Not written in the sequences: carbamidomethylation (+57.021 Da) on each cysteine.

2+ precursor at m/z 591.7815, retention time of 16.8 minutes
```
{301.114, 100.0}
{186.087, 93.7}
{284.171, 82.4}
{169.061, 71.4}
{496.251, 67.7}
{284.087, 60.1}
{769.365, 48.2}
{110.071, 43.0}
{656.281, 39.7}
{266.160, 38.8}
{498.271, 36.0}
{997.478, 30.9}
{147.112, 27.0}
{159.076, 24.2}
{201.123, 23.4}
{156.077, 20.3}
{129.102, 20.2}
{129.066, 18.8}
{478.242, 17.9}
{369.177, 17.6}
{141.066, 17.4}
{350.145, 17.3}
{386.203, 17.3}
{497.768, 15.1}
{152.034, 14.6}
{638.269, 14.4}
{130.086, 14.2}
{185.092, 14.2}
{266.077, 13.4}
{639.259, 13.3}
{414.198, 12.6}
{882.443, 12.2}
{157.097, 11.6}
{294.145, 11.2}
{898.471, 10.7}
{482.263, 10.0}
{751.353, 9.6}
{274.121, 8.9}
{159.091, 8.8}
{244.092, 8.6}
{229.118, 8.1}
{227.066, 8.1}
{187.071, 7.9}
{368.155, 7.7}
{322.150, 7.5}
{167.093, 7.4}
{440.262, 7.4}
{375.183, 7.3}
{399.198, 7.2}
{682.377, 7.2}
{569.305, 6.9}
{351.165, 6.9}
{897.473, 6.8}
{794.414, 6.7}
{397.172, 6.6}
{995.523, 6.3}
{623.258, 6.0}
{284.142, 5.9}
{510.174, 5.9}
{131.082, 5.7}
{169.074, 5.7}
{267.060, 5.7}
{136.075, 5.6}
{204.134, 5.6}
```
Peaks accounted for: 147.112 is y1 | 284.171 is y2 | 399.198 is y3 | 496.251 is y4 | 656.281 is y5 | 769.365 is y6 | 882.443 is y7 | 997.478 is y8 | 186.087 is b2 | 301.114 is b3 | 414.198 is b4 | 129.102 is y1-H2O | 130.086 is y1-NH3 | 266.160 is y2-H2O | 478.242 is y4-H2O | 638.269 is y5-H2O | 639.259 is y5-NH3 | 751.353 is y6-H2O | 169.061 is b2-NH3 | 284.087 is b3-NH3 | 397.172 is b4-NH3 | 386.203 is a4 | 201.123 is internal DI-CO | 229.118 is internal DI | 244.092 is internal QD | 274.121 is internal LC | 350.145 is internal PDH | 510.174 is internal CPDH | 110.071 is imm. H
Proposed peptide: GQDILCPDHK 99%
Modifications: only the fixed ones | Monoisotopic mass: 1181.5499 Da | Precursor mass error: -1.2 ppm | Share of listed intensity explained: 71% | Protein: Uncharacterized protein isoform X1 (LOC106605344, A0A1S3RWS0) | Position in protein: 346-355 | Protein's organism: Salmo salar

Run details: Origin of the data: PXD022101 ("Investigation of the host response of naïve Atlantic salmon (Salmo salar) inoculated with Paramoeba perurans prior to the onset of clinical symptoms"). This one is from Salmo salar. Recorded for this sample: material: blood serum. Proteolytic enzyme: trypsin. The instrument was Q Exactive, and the fragmentation method was HCD.